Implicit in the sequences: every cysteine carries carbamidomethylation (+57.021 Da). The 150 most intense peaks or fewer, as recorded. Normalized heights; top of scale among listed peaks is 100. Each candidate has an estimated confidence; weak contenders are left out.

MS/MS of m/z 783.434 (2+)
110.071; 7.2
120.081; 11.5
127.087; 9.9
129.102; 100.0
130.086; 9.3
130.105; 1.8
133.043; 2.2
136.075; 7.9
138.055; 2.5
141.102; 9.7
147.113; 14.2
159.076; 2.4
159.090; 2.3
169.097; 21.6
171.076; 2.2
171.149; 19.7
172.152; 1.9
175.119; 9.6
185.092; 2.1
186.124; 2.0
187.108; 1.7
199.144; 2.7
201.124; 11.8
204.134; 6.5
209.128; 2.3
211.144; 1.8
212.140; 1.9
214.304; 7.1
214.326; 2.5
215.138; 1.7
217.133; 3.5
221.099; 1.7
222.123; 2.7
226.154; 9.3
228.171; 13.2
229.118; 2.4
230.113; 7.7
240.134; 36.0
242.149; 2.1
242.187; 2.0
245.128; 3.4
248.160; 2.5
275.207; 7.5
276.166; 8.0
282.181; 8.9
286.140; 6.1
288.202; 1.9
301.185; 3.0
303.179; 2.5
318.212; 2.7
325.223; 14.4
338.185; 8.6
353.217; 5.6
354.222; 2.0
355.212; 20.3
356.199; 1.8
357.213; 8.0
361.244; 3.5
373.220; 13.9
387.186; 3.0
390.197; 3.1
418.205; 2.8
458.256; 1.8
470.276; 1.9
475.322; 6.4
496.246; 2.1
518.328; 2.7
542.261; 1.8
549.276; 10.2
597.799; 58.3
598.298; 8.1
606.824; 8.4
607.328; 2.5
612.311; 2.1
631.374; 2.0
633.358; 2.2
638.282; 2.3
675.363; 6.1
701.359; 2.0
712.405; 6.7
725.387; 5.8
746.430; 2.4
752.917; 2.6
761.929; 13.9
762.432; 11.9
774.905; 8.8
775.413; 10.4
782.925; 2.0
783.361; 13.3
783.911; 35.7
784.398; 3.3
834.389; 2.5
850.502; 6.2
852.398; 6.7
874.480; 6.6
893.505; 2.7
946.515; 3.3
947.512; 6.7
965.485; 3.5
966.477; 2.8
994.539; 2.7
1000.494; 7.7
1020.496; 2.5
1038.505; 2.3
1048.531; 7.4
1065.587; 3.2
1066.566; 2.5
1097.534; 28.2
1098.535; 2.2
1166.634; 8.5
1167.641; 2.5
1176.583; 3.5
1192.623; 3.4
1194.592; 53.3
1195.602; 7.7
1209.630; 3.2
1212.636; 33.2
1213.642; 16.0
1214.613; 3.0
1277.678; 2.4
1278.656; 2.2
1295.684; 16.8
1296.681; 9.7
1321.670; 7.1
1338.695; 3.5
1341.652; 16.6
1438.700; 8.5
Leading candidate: VKETNTFIDSLK(+43.01)K (confidence 35%)
Annotated peaks: 147.113 (y1); 318.212 (y2); 518.328 (y4); 633.358 (y5); 746.430 (y6); 893.505 (y7); 994.539 (y8); 1209.630 (y10); 1338.695 (y11); 228.171 (b2); 357.213 (b3); 458.256 (b4); 1048.531 (b9); 129.102 (y1-18); 130.086 (y1-17); 301.185 (y2-17); 1192.623 (y10-17); 1321.670 (y11-17); 725.387 (y12-17^2); 211.144 (b2-17); 701.359 (b12-18^2); 774.905 (parent-17^2); 120.081 (imm(F)); 130.105 (y1-18 iso1); 775.413 (parent-17^2 iso1)

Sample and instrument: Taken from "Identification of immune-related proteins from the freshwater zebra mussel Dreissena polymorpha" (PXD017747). In terms of species, the sample is from Dreissena polymorpha. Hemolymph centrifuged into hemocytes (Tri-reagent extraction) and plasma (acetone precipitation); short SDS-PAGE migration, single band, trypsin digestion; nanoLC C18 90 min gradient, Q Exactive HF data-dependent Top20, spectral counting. Digestion protease: trypsin. Mass spectrometer used: Q Exactive HF.